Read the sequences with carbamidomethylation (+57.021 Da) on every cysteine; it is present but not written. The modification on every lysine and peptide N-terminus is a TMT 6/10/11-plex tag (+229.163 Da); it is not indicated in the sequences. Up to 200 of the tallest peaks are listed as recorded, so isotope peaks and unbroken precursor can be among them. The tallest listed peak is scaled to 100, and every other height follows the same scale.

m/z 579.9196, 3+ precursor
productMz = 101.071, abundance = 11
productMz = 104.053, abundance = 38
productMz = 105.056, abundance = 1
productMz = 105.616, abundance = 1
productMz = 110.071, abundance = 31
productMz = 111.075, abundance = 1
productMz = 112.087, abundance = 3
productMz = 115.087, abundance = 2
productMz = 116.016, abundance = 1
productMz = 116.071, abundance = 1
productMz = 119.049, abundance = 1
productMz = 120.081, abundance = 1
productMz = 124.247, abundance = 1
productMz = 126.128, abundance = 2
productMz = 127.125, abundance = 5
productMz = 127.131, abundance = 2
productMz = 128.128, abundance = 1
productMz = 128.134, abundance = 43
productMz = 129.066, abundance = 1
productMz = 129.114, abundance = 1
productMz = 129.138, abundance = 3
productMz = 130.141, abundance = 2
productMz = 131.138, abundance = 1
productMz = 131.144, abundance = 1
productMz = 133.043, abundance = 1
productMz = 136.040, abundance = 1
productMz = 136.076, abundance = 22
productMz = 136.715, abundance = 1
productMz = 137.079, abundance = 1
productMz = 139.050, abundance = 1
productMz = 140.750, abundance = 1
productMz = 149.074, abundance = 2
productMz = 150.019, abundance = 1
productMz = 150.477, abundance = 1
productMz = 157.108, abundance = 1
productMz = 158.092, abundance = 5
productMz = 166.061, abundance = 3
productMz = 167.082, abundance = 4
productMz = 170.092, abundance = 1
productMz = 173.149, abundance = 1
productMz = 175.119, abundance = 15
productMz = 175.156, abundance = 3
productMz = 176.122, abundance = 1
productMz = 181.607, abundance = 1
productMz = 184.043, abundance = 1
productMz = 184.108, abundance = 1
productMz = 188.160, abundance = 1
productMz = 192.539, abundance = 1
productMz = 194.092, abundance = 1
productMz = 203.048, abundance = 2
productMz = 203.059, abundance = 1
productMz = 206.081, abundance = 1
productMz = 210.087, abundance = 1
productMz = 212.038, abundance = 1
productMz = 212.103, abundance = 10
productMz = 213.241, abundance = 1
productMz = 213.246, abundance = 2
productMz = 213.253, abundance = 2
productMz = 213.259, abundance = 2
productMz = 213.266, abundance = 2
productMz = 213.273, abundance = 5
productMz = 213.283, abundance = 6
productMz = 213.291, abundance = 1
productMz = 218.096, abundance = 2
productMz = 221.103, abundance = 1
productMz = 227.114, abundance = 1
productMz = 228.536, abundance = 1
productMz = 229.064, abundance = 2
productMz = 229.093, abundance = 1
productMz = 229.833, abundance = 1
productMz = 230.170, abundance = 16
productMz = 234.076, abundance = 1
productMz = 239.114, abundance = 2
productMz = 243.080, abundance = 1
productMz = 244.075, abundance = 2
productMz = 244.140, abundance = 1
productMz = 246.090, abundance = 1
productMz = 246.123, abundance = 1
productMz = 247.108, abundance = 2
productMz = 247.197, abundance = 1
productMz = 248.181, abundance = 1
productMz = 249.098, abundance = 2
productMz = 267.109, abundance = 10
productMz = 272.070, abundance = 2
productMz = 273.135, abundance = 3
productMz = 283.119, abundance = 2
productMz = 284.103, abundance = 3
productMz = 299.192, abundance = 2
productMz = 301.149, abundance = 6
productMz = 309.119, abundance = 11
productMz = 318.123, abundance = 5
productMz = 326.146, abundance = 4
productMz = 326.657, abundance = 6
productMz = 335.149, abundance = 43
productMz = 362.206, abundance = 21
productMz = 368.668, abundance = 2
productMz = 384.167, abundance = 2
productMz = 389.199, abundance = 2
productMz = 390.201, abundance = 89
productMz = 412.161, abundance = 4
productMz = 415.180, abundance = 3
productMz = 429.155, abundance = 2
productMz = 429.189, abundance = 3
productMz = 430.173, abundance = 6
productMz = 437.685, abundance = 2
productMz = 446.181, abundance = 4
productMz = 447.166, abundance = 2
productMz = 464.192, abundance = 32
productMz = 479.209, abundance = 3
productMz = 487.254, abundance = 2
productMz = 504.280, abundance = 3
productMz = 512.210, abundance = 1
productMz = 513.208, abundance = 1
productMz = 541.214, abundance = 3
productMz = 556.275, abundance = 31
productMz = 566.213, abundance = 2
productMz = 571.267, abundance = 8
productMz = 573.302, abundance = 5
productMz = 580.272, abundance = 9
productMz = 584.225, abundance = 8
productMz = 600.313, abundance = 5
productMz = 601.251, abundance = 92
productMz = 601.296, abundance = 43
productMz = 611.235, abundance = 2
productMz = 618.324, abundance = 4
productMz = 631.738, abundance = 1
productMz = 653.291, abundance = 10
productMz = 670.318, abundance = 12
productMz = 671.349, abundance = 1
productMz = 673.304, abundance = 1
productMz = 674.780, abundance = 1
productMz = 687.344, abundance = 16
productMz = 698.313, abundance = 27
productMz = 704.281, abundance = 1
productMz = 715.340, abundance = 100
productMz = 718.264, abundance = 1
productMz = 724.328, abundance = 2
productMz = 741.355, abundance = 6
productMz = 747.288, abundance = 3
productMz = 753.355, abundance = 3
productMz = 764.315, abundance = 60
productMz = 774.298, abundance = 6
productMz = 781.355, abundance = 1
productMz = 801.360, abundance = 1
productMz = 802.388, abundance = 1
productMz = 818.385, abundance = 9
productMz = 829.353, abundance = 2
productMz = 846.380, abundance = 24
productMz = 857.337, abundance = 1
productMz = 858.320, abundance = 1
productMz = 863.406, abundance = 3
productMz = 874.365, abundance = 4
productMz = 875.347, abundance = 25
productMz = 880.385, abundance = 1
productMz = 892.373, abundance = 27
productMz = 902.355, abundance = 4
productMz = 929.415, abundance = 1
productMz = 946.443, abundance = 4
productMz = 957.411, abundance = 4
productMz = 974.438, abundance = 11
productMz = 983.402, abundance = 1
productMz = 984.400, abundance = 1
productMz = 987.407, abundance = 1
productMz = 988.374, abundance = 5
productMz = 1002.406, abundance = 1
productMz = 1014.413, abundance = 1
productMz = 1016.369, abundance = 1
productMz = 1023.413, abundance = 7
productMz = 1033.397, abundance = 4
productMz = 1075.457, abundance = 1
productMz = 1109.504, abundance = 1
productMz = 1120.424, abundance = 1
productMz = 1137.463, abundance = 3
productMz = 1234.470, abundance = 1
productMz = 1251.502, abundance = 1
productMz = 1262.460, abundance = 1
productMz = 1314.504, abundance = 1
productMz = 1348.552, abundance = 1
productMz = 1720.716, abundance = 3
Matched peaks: 175.119 y1, 335.149 y2, 464.192 y3, 601.251 y4, 764.315 y5, 892.373 y6, 1023.413 y7, 512.210 y7^2, 1137.463 y8, 1251.502 y9, 1348.552 y10, 674.780 y10^2, 390.201 b1, 487.254 b2, 601.296 b3, 715.340 b4, 846.380 b5, 974.438 b6, 157.108 y1-H2O, 158.092 y1-NH3, 318.123 y2-NH3, 446.181 y3-H2O, 447.166 y3-NH3, 584.225 y4-NH3, 747.288 y5-NH3, 874.365 y6-H2O, 875.347 y6-NH3, 437.685 y6-H2O^2, 1120.424 y8-NH3, 1234.470 y9-NH3, 698.313 b4-NH3, 829.353 b5-NH3, 957.411 b6-NH3, 362.206 a1, 573.302 a3, 687.344 a4, 818.385 a5, 946.443 a6, 184.108 int(PN-CO), 212.103 int(PN), 218.096 int(NM-CO), 229.093 int(NN), 239.114 int(HE-CO), 246.090 int(NM), 249.098 int(HE-H2O), 267.109 int(HE), 326.146 int(PNN), 412.161 int(YHE-H2O), 429.189 int(QYH), 430.173 int(YHE), 101.071 Q immonium, 104.053 M immonium, 110.071 H immonium, 112.087 R-NH3 immonium, 129.114 R immonium, 133.043 C(cam) immonium, 136.076 Y immonium, 230.170 cleaved tag, 126.128 reporter ion, 127.125 reporter ion, 127.131 reporter ion, 128.128 reporter ion, 128.134 reporter ion, 129.138 reporter ion, 130.141 reporter ion, 131.138 reporter ion, 131.144 reporter ion, 105.056 M immonium iso1, 111.075 H immonium iso1, 137.079 Y immonium iso1, 176.122 y1 iso1
Top hit: CPNNMQYHECR
Reliability: 99%
Next best: none close
Modifications: only the fixed ones
Formula: C67[13C]4H109N22[15N]O22S3
Calculated mass: 1736.7384 Da
Explained intensity: 78%
Bonds covered: 10 of 10
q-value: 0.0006
Protein: Mucin-5AC (MUC5AC, P98088)
Location: 338-348
Taxon: Homo sapiens
Precursor neutral mass: 1736.737 Da

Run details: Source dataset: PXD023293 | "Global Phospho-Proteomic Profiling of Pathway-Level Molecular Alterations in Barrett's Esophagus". The analysed material came from Homo sapiens. Recorded for this sample: material: esophageal biopsy; multiplexed: Barrett's esophagus, paired adjacent normal and non-Barrett's control biopsies. For digestion, trypsin was used. These spectra were measured on Q Exactive HF-X. These are deconvoluted peaks, so an ion of higher charge, the precursor included, can appear at its 1+ m/z.